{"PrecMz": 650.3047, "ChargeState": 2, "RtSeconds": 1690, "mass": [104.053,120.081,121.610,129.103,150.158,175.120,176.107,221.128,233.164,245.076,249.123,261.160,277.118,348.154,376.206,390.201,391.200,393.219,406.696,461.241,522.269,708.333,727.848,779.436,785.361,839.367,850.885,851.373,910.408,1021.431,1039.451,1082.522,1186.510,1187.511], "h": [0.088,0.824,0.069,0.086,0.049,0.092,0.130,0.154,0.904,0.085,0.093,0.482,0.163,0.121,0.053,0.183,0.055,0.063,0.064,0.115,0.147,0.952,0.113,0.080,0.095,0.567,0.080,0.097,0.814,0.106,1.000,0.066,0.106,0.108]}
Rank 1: LFEAMGEEFAR (high)
Chemical formula: C58H86N14O18S | Calculated mass: 1298.5965 Da | Precursor mass error: -1.3 ppm | Explained intensity: 84% | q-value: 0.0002 | Protein's organism: Eubacterium maltosivorans | Measured neutral mass: 1298.595 Da | Order not fixed by the main ion series: G6-E7, F9-A10
Matched peaks: {"104.053": "immonium M", "120.081": "immonium F", "175.120": "y1", "233.164": "a2", "249.123": "internal-FE-CO", "261.160": "b2", "277.118": "internal-FE", "348.154": "internal-FEA", "390.201": "b3", "393.219": "y3", "461.241": "b4", "522.269": "y4", "708.333": "y6", "839.367": "y7", "910.408": "y8", "1021.431": "y9-H2O", "1039.451": "y9", "1186.510": "y10", "1187.511": "y10 M+1"}

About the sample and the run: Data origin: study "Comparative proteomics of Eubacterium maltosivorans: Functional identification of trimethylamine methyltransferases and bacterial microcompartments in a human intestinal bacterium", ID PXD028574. Taxonomy: Eubacterium maltosivorans. The sample: material: cells; medium: basal medium with 2.5 g/L peptone and 2.5 g/L yeast extract; time: late exponential phase. Proteins were subjected to digestion with trypsin. Fragmentation: HCD; instrument: Orbitrap Exploris 480.